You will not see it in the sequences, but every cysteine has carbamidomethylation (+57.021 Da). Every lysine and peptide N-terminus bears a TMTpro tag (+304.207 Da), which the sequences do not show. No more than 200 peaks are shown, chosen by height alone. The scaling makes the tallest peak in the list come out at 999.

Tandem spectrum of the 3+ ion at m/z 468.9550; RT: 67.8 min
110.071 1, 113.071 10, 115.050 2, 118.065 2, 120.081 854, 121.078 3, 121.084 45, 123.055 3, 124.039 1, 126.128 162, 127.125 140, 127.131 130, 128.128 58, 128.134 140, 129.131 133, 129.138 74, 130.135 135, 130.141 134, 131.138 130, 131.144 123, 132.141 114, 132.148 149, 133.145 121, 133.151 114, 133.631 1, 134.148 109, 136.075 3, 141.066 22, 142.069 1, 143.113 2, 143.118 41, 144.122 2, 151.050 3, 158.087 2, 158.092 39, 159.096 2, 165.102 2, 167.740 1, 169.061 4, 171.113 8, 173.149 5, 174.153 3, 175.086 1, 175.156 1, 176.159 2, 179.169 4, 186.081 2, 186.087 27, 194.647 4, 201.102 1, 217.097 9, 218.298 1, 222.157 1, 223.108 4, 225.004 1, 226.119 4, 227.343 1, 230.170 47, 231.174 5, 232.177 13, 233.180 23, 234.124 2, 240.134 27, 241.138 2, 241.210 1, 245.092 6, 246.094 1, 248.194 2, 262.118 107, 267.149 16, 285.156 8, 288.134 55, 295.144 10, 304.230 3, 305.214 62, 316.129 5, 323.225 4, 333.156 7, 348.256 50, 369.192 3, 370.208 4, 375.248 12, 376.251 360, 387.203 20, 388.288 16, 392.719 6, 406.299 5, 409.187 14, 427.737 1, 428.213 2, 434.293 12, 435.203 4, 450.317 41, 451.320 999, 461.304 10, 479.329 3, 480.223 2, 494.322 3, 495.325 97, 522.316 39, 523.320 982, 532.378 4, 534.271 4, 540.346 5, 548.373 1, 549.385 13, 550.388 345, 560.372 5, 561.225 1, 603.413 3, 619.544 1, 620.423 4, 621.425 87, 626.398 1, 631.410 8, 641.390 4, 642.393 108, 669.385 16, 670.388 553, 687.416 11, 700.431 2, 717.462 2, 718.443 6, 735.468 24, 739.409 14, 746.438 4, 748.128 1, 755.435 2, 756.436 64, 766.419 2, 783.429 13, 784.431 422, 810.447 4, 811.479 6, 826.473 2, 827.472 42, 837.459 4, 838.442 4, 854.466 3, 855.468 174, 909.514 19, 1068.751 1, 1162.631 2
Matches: {"AFFNAVK": "secure"}
Theoretical neutral mass: 1403.8422 Da; Precursor mass error: +0.7 ppm; Share of listed intensity explained: 92%; Backbone bonds with an ion: 6 of 6
Peak identities: immonium F 120.081, immonium F M+1 121.084, reporter 126.128, reporter 127.125, reporter 127.131, reporter 128.128, reporter 128.134, reporter 129.131, reporter 129.138, reporter 130.135, reporter 130.141, reporter 131.138, reporter 131.144, reporter 132.141, reporter 132.148, reporter 133.145, reporter 133.151, reporter 134.148, internal-AV-CO 143.118, internal-AV-CO M+1 144.122, internal-NA-CO 158.092, internal-NA-CO M+1 159.096, internal-AV 171.113, internal-NA 186.087, internal-FN-CO 234.124, internal-FN 262.118, internal-FF-CO 267.149, internal-NAV 285.156, internal-FF 295.144, tag ion 305.214, internal-FNA 333.156, a1+ 348.256, b1+ 376.251, internal-FFN 409.187, y1-NH3+ 434.293, y1+ 451.320, internal-FFNA 480.223, a2+ 495.325, b2+ 523.320, y2-H2O+ 532.378, y2+ 550.388, y3-H2O+ 603.413, y3+ 621.425, a3+ 642.393, b3+ 670.388, y4-H2O+ 717.462, y4-NH3+ 718.443, y4+ 735.468, a4+ 756.436, b4-H2O+ 766.419, b4+ 784.431, a5+ 827.472, b5-H2O+ 837.459, b5-NH3+ 838.442, b5+ 855.468

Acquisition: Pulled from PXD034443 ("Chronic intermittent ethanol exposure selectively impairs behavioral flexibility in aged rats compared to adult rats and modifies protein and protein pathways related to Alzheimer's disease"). Material from Rattus norvegicus was analysed. Protein digestion was performed with trypsin. Instrument = Q Exactive HF.